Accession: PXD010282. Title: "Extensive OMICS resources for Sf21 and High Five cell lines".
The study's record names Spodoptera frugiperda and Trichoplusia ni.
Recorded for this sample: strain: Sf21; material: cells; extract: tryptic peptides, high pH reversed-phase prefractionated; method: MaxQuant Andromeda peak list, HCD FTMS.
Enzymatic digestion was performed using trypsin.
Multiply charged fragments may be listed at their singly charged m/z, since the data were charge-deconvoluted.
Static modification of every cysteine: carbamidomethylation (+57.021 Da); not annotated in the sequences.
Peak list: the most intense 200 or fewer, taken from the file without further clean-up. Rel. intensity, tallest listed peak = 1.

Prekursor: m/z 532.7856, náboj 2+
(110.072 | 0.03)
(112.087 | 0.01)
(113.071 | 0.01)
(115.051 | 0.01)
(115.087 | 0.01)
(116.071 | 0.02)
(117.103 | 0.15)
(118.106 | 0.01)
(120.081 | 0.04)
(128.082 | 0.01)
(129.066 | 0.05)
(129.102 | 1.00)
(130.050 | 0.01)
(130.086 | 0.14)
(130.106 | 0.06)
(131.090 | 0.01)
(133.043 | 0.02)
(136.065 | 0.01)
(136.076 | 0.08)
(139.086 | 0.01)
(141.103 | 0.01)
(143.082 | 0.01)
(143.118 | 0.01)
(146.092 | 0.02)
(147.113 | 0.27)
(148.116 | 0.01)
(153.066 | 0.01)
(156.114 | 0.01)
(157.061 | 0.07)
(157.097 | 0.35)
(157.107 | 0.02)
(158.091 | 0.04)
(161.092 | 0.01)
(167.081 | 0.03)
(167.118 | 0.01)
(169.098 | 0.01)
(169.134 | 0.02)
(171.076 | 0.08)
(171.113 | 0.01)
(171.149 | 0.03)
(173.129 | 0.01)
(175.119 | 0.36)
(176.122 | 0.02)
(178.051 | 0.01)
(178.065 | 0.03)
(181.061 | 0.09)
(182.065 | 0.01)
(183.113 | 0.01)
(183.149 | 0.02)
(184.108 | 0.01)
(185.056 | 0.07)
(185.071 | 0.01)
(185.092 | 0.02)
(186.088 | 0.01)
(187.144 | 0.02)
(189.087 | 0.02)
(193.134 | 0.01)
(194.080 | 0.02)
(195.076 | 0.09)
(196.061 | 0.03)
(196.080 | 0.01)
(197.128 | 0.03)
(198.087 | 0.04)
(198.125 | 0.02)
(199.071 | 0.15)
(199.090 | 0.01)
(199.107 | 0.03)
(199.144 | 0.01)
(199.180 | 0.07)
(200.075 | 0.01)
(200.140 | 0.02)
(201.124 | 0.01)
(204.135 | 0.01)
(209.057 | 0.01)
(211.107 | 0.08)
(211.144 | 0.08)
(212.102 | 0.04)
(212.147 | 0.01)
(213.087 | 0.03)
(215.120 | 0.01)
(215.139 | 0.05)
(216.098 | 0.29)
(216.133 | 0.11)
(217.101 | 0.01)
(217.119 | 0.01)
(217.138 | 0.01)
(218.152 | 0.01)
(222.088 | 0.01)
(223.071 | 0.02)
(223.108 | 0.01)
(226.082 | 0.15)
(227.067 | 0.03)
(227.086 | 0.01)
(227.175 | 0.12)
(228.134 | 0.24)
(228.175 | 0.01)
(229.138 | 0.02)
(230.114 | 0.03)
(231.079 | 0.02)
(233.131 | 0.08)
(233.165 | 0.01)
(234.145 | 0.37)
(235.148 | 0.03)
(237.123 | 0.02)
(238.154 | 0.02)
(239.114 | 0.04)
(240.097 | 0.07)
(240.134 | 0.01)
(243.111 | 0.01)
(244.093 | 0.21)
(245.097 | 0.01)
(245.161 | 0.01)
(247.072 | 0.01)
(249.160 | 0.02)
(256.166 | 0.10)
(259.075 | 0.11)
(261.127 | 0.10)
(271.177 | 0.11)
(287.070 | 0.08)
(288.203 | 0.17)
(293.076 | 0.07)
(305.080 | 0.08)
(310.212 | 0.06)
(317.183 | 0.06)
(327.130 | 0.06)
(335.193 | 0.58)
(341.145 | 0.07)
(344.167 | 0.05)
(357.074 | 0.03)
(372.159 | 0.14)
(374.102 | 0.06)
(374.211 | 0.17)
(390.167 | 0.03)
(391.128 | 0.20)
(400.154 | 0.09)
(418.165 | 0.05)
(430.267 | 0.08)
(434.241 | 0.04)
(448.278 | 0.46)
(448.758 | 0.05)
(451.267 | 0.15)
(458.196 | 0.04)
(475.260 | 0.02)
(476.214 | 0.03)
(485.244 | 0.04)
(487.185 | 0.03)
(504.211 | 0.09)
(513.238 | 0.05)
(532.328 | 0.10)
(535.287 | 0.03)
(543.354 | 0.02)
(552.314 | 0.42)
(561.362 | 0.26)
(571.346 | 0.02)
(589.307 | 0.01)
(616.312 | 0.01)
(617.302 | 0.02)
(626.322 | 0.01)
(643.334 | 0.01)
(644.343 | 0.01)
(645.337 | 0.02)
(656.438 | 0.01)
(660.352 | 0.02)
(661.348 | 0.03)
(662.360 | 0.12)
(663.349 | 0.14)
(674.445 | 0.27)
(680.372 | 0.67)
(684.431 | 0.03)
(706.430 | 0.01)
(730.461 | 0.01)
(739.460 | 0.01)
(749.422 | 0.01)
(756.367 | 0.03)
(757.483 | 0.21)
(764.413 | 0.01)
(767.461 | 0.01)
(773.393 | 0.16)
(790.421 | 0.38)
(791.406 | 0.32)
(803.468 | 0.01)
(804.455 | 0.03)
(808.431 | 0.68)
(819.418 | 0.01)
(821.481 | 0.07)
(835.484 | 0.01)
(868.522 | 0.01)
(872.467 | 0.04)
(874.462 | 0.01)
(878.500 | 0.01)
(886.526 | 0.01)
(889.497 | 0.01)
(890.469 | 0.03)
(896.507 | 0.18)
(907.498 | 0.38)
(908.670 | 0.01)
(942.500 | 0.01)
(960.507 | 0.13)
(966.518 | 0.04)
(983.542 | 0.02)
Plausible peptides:
1. NEM(ox)LIITSK (99%)
Modifications: oxidation on M3; Formula: C45H81N11O16S; Monoisotopic mass: 1063.5583 Da; Matched intensity: 38%; Cleavages seen: 7 of 8; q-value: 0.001; Order not fixed by the main ion series: N1-E2
Interpreted peaks: 147.113 = y1; 234.145 = y2; 335.193 = y3; 448.278 = y4; 561.362 = y5; 674.445 = y6; 821.481 = y7; 244.093 = b2; 391.128 = b3; 504.211 = b4; 617.302 = b5; 129.102 = y1-H2O; 130.086 = y1-NH3; 216.133 = y2-H2O; 217.119 = y2-NH3; 317.183 = y3-H2O; 430.267 = y4-H2O; 543.354 = y5-H2O; 656.438 = y6-H2O; 757.483 = y7-CH4SO; 803.468 = y7-H2O; 804.455 = y7-NH3; 886.526 = y8-CH4SO; 226.082 = b2-H2O; 227.067 = b2-NH3; 327.130 = b3-CH4SO; 374.102 = b3-NH3; 487.185 = b4-NH3; 216.098 = a2; 476.214 = a4; 372.159 = internal EM(ox)L-H2O; 374.211 = internal M(ox)LI; 390.167 = internal EM(ox)L; 130.106 = y1-H2O isotope; 131.090 = y1-NH3 isotope; 148.116 = y1 isotope; 217.101 = a2 isotope; 217.138 = y2-H2O isotope; 227.086 = b2-H2O isotope; 235.148 = y2 isotope; 245.097 = b2 isotope